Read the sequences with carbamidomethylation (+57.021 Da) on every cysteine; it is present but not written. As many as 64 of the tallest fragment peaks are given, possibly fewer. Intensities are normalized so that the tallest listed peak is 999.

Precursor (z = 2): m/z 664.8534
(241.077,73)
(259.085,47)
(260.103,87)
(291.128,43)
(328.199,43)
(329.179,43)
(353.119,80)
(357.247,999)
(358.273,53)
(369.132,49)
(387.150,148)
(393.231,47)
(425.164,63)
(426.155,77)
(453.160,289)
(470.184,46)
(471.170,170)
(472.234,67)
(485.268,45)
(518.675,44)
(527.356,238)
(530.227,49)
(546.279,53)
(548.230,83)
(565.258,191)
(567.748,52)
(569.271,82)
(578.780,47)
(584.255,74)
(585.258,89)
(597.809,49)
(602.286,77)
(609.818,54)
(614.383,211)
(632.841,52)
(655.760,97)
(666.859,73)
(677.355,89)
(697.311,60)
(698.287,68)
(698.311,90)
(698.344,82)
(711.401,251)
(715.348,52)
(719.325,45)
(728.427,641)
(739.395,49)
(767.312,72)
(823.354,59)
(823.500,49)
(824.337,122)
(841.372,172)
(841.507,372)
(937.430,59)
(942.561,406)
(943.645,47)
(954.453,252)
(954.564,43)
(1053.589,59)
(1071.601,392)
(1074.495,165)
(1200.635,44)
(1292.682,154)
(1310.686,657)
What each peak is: y3 357.247 | y7 728.427 | y9 942.561 | y10 1071.601 | y8 841.507 | b9-H2O 954.453 | y7-NH3 711.401 | y5 527.356 | y6 614.383 | b8-H2O 841.372 | b4-NH3 471.170 | b3 387.150 | b5-NH3 584.255 | b2-NH3 241.077 | b6-NH3 698.287 | b6-H2O 697.311 | y10-H2O 1053.589 | y8-H2O 823.500 | b4-H2O 470.184 | y11 1200.635 | int(TLN) 329.179
Putative IDs:
#1 QEETLNSGIPIK - 99%
Chemical formula: C57H97N15O21
Cleavages seen: 8 of 11
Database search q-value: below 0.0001

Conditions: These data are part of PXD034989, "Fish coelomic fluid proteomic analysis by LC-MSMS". Peptides were produced with trypsin as the protease. Tandem mass spectra were obtained on timsTOF Pro.